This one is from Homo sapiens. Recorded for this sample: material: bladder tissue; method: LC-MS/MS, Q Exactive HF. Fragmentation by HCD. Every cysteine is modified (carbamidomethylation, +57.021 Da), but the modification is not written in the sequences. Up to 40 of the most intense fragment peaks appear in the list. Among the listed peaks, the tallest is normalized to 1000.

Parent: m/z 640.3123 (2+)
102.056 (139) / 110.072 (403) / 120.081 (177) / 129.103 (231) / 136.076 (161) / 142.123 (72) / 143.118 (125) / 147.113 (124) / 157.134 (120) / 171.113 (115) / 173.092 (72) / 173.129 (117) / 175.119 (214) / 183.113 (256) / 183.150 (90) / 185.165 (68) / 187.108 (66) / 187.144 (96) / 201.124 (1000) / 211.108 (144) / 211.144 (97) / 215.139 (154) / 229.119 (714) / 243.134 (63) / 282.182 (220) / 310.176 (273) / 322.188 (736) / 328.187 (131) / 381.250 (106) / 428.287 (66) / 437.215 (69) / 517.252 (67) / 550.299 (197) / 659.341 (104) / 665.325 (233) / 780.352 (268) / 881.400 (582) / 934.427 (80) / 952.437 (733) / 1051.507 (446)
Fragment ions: 175.119 (y1 +R) | 322.188 (y2 +F) | 437.215 (y3 +D) | 550.299 (y4 +L) | 665.325 (y5 +D) | 780.352 (y6 +D) | 881.400 (y7 +T) | 952.437 (y8 +A) | 1051.507 (y9 +V) | 229.119 (b2 +EV) | 328.187 (b3 +V) | 934.427 (y8-H2O) | 517.252 (y9-H2O++) | 211.108 (b2-H2O) | 310.176 (b3-H2O) | 102.056 (a1) | 201.124 (a2) | 143.118 (int VA-CO) | 171.113 (int VA) | 173.092 (int AT) | 120.081 (imm F)
Likeliest peptide: EVVATDDLDFR
Assignment confidence: very high, 99%
Competing matches: none
Modifications: none; Formula: C55H86N14O21; Theoretical neutral mass: 1278.6092 Da; Error: +0.7 ppm; Taxon: Homo sapiens; Precursor neutral mass: 1278.610 Da; Residues the ladder does not order: E1-V2